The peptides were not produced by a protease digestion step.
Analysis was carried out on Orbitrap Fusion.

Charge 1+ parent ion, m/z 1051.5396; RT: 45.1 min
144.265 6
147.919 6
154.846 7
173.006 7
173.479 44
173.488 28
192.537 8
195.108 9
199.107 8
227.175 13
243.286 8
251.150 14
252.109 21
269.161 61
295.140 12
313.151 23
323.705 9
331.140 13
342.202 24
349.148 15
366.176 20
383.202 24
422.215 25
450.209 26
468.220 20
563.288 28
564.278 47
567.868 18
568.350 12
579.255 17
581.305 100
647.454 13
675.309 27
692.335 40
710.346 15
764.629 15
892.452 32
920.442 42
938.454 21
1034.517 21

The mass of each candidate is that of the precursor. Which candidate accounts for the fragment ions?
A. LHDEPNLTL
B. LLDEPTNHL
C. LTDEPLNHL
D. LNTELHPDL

B, i.e. LLDEPTNHL.

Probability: 85%
Could also be: ILDEPTNHL (confidence 10%)
Fragment ions under the best match: internal PT = 199.11; b2 = 227.18; y2-H2O = 251.15; internal NH = 252.11; y2 = 269.16; internal PTN-H2O = 295.14; internal PTN = 313.15; b3 = 342.20; y3 = 383.20; internal PTNH = 450.21; y5-H2O = 563.29; y5-NH3 = 564.28; y5 = 581.31; y6-H2O = 692.34; y6 = 710.35; a8 = 892.45; b8 = 920.44; y8 = 938.45; precursor-NH3 = 1034.52